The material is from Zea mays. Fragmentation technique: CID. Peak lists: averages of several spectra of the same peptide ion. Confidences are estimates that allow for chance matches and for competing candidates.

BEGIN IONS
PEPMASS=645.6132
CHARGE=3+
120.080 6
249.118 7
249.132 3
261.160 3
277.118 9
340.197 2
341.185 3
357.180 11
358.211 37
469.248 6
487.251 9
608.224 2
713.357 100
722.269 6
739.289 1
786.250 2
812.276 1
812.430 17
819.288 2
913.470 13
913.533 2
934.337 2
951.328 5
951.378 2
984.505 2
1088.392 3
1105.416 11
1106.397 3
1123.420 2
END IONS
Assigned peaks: y2 +NK 261.160, y3 +P 358.211, y4 +E 487.251, y6 +PE 713.357, y6²⁺ 357.180, y7 +V 812.430, y8 +T 913.470, y9 +A 984.505, b2 +FE 277.118, b5 +DTD 608.224, b6 +N 722.269, b8 +ND 951.328, b10 +AT 1123.420, y3-H2O 340.197, y3-NH3 341.185, y4-H2O 469.248, b7-NH3 819.288, b8-NH3 934.337, b10-H2O 1105.416, b10-NH3 1106.397, a2 249.118, imm F 120.080
Possible peptides:
1. FEDTDNNDATVPEEPNK (99%)
Mods: none; Molecular formula: C80H119N21O35; Backbone bonds with an ion: 10 of 16; Residues the ladder does not order: F1-E2, D3-D5, N7-D8, P12-E13, N16-K17